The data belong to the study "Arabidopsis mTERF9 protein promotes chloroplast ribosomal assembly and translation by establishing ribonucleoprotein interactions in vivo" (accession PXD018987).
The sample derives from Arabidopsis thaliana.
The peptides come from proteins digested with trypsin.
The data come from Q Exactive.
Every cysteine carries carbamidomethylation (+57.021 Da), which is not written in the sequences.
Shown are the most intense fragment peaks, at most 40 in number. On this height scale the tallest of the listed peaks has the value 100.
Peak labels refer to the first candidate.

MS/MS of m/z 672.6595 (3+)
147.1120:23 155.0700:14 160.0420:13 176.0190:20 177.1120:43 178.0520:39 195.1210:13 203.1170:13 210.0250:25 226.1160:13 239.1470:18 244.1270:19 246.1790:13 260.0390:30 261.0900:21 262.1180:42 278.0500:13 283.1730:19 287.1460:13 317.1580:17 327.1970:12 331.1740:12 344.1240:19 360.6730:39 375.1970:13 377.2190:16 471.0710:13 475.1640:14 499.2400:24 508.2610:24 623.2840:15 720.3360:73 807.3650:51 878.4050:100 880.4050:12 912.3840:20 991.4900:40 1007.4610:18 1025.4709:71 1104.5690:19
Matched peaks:
| m/z | ion |
|---|---|
| 147.11 | y1 +K |
| 246.18 | y2 +V |
| 377.22 | y3 +M |
| 508.26 | y4 +M |
| 623.28 | y5 +D |
| 720.34 | y6 +P |
| 360.67 | y6++ |
| 807.37 | y7 +S |
| 878.41 | y8 +A |
| 991.49 | y9 +I |
| 1104.57 | y10 +L |
| 262.12 | b3 +GGF |
| 912.38 | b8 |
| 1025.47 | b9 +L |
| 1007.46 | b9-H2O |
| 244.13 | internal DK |
| 261.09 | internal ME |
| 344.12 | internal PDM |
| 475.16 | internal PDMM |
Leading candidate: GGFMEFDKLIASPDMMVK
Estimated confidence: 0.99
Mods: none | Molecular formula: C90H142N20O26S3 | Monoisotopic mass: 2014.9566 Da | Mass error: +0.0 ppm | Share of listed intensity explained: 62% | Backbone bonds with an ion: 11 of 17 | Precursor neutral mass: 2014.957 Da | Order not shown by the fragments: G1-F3, M4-K8